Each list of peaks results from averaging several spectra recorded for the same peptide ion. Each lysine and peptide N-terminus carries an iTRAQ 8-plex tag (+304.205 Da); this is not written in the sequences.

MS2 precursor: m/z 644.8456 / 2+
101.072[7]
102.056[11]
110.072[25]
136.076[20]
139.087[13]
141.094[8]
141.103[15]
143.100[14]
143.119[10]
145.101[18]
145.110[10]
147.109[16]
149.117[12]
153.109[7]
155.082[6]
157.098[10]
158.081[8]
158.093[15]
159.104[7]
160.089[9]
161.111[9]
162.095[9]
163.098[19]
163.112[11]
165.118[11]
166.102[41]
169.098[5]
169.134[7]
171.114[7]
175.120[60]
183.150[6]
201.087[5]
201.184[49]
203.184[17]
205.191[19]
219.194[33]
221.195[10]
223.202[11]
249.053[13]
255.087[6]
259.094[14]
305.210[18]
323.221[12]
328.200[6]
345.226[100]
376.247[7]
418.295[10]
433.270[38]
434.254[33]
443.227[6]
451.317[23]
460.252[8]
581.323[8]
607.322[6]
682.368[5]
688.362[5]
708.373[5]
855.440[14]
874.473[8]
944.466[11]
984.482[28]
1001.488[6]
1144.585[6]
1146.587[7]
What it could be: {"EFTFN[Deamidated]GIR": "near certain, 99%"}
Modifications: deamidation on N5
Molecular formula: C52[13C]7H89N14[15N]O17
Calculated mass: 1287.6766 Da
Share of listed intensity explained: 35%
Interpreted peaks:
* 175.12 = y1 +R
* 345.23 = y3 +GI
* 460.25 = y4 +N[Deamidated]
* 607.32 = y5 +F
* 708.37 = y6 +T
* 855.44 = y7 +F
* 434.25 = b1 +E
* 581.32 = b2 +F
* 682.37 = b3 +T
* 944.47 = b5 +FN[Deamidated]
* 1001.49 = b6 +G
* 158.09 = y1-NH3
* 328.20 = y3-NH3
* 443.23 = y4-NH3
* 984.48 = b6-NH3
* 102.06 = imm. E
* 305.21 = whole tag

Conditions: Material from Escherichia coli was analysed. These are HCD spectra.